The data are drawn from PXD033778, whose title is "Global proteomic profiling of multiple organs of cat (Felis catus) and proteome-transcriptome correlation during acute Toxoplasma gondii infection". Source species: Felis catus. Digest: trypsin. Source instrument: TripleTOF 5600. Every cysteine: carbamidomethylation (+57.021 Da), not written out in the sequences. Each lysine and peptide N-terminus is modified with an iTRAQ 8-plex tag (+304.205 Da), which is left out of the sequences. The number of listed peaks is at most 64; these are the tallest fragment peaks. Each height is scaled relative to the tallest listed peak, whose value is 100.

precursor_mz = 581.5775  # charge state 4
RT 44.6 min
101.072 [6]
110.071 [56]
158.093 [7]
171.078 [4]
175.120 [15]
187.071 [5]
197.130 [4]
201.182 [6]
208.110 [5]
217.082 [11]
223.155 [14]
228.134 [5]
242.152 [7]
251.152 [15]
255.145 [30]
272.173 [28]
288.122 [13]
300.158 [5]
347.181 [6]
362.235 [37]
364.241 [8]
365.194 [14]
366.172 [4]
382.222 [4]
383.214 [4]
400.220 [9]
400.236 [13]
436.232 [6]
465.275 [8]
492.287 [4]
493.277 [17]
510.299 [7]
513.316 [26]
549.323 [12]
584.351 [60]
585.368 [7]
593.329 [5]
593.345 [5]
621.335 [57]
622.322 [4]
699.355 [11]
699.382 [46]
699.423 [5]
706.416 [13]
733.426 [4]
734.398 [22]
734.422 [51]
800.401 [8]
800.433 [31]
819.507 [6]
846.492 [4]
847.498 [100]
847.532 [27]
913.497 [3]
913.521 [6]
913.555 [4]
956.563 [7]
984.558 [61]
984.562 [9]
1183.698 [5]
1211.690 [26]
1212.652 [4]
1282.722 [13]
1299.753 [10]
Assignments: 175.120 y1, 272.173 y2, 400.236 y3, 513.316 y4, 584.351 y5, 699.382 y6, 800.433 y7, 913.521 y8, 362.235 b1, 493.277 b2, 621.335 b3, 734.422 b4, 847.498 b5, 984.562 b6, 549.323 b7++, 1211.690 b8, 1282.722 b9, 158.093 y1-NH3, 255.145 y2-NH3, 382.222 y3-H2O, 465.275 a2, 593.345 a3, 819.507 a5, 956.563 a6, 1183.698 a8, 187.071 DA internal, 217.082 TD internal, 223.155 LH-CO internal, 228.134 IN internal, 242.152 QL internal, 251.152 LH internal, 288.122 TDA internal, 300.158 DAL internal, 365.194 HIN internal, 436.232 HINA internal, 101.072 immonium Q, 110.071 immonium H
Sequences that fit:
1. GMQLLHINAQLTDALQPR [99%]
Modified residues: only the fixed ones
Formula: C94[13C]7H171N30[15N]O29S
Calculated mass: 2322.2785 Da
Precursor error: +1.0 ppm
Protein: Gamma-interferon-inducible lysosomal thiol reductase (IFI30, A0ABI8AEH2)
Location: 182-199
Measured neutral mass: 2322.281 Da
Order not shown by the fragments: none